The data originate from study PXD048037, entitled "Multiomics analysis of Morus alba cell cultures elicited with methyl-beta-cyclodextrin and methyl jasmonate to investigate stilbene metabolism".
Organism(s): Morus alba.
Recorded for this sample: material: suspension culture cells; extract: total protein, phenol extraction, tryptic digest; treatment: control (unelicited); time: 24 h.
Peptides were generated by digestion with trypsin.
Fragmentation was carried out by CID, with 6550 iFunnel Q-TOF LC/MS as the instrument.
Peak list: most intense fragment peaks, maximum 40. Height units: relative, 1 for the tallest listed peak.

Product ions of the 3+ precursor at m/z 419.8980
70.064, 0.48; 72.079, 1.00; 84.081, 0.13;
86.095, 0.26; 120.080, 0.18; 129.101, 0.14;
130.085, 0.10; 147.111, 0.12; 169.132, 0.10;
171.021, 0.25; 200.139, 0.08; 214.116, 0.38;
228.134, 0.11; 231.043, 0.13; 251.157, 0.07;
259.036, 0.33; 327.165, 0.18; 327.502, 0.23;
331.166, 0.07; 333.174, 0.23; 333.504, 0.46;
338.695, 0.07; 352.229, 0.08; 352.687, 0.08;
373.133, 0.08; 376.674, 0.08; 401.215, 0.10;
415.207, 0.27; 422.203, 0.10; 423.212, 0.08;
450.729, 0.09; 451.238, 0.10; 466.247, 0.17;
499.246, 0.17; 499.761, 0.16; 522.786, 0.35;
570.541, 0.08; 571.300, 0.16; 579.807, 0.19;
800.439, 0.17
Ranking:
* VNIMFQHIQK (prob. 99%)
PTMs: none | Molecular formula: C57H92N16O14S | Matched intensity: 46%
Fragment matches:
m/z 147.111: y1
m/z 800.439: y6
m/z 466.247: y7^2+
m/z 522.786: y8^2+
m/z 579.807: y9^2+
m/z 214.116: b2
m/z 129.101: y1-H2O
m/z 130.085: y1-NH3
m/z 571.300: y9-NH3^2+
m/z 200.139: int NI-CO
m/z 228.134: int NI
m/z 72.079: V immonium
m/z 84.081: K-NH3 immonium
m/z 86.095: L/I immonium
m/z 120.080: F immonium